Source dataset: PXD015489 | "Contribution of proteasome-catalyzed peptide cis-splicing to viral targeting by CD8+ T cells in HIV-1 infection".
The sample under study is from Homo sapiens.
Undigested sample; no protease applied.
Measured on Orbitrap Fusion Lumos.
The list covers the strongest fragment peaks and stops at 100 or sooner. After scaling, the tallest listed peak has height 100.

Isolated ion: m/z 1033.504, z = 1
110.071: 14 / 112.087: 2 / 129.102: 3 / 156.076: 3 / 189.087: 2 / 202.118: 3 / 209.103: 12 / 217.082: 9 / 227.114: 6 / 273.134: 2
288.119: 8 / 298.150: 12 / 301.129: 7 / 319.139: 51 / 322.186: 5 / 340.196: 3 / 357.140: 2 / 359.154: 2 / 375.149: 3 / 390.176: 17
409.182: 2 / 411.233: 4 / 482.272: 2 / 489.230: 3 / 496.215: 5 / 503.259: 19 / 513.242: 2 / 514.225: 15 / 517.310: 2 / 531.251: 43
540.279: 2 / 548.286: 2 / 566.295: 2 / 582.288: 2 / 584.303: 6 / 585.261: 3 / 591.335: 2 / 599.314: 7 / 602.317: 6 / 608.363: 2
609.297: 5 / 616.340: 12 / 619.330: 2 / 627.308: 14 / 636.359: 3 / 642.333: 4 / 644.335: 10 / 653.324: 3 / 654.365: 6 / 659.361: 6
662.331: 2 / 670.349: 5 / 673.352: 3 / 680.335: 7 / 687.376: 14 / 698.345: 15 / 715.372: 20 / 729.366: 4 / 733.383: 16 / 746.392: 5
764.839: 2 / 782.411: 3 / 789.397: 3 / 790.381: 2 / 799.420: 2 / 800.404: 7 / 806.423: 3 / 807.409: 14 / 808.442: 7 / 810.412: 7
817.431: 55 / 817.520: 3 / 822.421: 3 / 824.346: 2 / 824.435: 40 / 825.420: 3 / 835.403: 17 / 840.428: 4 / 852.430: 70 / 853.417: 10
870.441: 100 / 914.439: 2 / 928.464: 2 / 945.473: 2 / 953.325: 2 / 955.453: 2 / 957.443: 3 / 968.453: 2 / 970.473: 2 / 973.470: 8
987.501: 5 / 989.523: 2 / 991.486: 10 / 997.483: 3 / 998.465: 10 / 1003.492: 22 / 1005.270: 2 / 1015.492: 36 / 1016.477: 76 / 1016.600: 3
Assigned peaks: imm. H at 110.071 | imm. R-NH3 at 112.087 | a(2) at 189.087 | AH internal at 209.103 | b(2) at 217.082 | b(3) at 288.119 | y(2)-H2O at 301.129 | y(2) at 319.139 | LAH internal at 322.186 | b(4)-H2O at 357.140 | b(4) at 375.149 | y(3) at 390.176 | y(4) at 503.259 | b(5)-H2O at 513.242 | b(5)-NH3 at 514.225 | b(5) at 531.251 | a(6) at 616.340 | b(6)-NH3 at 627.308 | y(5)-NH3 at 642.333 | b(6) at 644.335 | y(5) at 659.361 | a(7) at 687.376 | b(7)-NH3 at 698.345 | b(7) at 715.372 | y(6)-NH3 at 729.366 | y(6) at 746.392 | y(7)-H2O at 799.420 | y(7)-NH3 at 800.404 | y(7) at 817.431 | a(8) at 824.435 | b(8)-NH3 at 835.403 | b(8) at 852.430 | y(8)-H2O at 928.464 | p-H2O at 1015.492 | p-NH3 at 1016.477
Top hit: SEASRLAHY
How sure: very strong, 99%
Modified residues: none; Elemental formula: C44H68N14O15; Share of listed intensity explained: 62%; Bond coverage: 7 of 8; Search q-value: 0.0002; Stretches of unproven order: S1-E2